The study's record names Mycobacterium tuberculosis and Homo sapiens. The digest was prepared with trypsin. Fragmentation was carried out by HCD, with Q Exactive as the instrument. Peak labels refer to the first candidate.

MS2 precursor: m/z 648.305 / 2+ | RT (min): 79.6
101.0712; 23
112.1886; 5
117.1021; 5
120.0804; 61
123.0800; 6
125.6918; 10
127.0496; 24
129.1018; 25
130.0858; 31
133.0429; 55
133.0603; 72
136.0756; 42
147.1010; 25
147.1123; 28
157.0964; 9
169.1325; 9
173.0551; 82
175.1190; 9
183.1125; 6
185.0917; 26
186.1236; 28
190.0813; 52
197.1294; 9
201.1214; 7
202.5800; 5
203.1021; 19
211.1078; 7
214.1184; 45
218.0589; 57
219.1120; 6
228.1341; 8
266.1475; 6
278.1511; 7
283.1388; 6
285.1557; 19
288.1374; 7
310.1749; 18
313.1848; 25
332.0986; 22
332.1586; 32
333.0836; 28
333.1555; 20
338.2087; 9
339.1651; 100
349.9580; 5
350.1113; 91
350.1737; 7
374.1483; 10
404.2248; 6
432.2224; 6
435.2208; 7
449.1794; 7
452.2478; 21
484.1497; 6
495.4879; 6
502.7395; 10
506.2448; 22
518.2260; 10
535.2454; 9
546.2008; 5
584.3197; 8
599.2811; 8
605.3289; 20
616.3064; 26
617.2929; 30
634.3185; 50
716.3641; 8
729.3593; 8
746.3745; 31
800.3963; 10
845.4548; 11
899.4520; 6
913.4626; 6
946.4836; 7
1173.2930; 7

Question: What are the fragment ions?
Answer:
ion	m/z
y1	133.0603
y2	190.0813
y3	350.1113
y4	449.1794
b2	203.1021
b3	350.1737
b5	535.2454
b6	634.3185
y2-NH3	173.0551
y3-H2O	332.0986
y3-NH3	333.0836
y5-NH3	546.2008
b2-H2O	185.0917
b3-H2O	332.1586
b5-NH3	518.2260
b6-H2O	616.3064
b6-NH3	617.2929
b7-NH3	716.3641
int ANV	285.1557
int NVV	313.1848
int FAN	333.1555
int NVC[Carbamidomethyl]	374.1483
int FANV	432.2224
imm. F	120.0804
imm. C(cam)	133.0429

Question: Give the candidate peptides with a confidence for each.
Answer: TTFANVVNVC[Carbamidomethyl]GN (very strong)

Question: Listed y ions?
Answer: y1, y2, y3 and y4.